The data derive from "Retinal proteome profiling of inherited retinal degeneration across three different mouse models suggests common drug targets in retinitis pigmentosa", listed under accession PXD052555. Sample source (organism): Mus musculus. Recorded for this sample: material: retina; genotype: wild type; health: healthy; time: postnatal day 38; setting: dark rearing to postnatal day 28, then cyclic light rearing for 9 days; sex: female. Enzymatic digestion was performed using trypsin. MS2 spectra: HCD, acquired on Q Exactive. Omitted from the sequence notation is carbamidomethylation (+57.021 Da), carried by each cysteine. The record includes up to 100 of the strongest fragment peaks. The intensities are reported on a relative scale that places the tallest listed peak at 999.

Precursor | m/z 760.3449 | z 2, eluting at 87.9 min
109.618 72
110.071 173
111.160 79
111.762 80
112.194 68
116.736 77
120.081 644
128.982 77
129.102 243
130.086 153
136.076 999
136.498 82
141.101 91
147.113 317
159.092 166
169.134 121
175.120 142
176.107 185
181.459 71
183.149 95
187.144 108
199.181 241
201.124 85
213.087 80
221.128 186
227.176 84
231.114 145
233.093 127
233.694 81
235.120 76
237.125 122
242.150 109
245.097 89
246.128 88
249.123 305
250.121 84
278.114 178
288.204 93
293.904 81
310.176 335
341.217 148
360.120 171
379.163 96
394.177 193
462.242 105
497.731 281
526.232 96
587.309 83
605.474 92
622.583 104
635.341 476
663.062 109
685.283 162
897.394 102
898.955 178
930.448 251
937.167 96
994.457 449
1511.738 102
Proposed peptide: FTYNPM(+15.99)DPLDYK, near certain
Modified residues: oxidation on M6
Chemical formula: C70H98N14O22S
Calculated mass: 1518.6701 Da
Precursor error: +3.4 ppm
Backbone bonds with an ion: 6 of 11
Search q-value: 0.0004
Protein match: Cone-rod homeobox protein (Crx, O54751)
Location: 278-289
Precursor neutral mass: 1518.675 Da
Residues whose order the peaks leave open: F1-T2, Y3-N4, M6-D7, P8-D10
Peak annotations:
147.113 → y1+ +K
310.176 → y2+ +Y
635.341 → y5+ +PLD
897.394 → y7+ +M(+15.99)D
994.457 → y8+ +P
497.731 → y8++
249.123 → b2+ +FT
526.232 → b4+ +YN
129.102 → y1-H2O+
130.086 → y1-NH3+
231.114 → b2-H2O+
394.177 → b3-H2O+
221.128 → a2+
213.087 → internal DP
245.097 → internal PM(+15.99)
250.121 → internal YN-CO
278.114 → internal YN
360.120 → internal PM(+15.99)D
379.163 → internal TYN
685.283 → internal PM(+15.99)DPLD
120.081 → immonium F
136.076 → immonium Y